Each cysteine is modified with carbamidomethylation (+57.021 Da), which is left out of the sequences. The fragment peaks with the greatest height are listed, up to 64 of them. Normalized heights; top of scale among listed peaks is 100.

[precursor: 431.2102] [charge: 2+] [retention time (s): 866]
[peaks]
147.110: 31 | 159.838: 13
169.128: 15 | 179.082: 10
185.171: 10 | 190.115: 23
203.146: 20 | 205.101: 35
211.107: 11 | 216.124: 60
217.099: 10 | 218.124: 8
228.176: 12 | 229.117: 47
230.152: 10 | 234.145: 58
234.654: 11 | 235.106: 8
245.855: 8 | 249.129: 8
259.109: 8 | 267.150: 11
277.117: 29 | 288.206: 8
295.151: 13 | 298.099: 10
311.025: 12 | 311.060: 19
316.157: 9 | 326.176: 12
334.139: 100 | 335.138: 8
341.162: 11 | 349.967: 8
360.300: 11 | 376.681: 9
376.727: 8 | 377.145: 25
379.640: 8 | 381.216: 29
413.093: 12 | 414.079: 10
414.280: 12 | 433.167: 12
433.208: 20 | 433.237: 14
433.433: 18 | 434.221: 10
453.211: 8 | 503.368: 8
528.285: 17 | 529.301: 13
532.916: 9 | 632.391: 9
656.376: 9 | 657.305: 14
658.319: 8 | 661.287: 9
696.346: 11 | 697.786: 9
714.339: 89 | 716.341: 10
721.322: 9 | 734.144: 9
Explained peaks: y2 +SK at 234.15, y3 +F at 381.22, y4 +F at 528.29, y6 +GE at 714.34, b2 +FG at 205.10, b3 +E at 334.14, y6-H2O at 696.35
Rank 1: FGEFFSK - 0.95
Modifications: none
Molecular formula: C43H56N8O11
Theoretical neutral mass: 860.4069 Da
Error: -1.2 ppm
Share of listed intensity explained: 31%
Backbone bonds with an ion: 5 of 6
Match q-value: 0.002
Precursor neutral mass: 860.406 Da
Order not shown by the fragments: S6-K7

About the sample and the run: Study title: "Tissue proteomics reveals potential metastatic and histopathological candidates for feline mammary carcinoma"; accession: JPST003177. Recorded for this sample: organism: Felis catus; health: feline mammary carcinoma. Proteolytic enzyme: trypsin.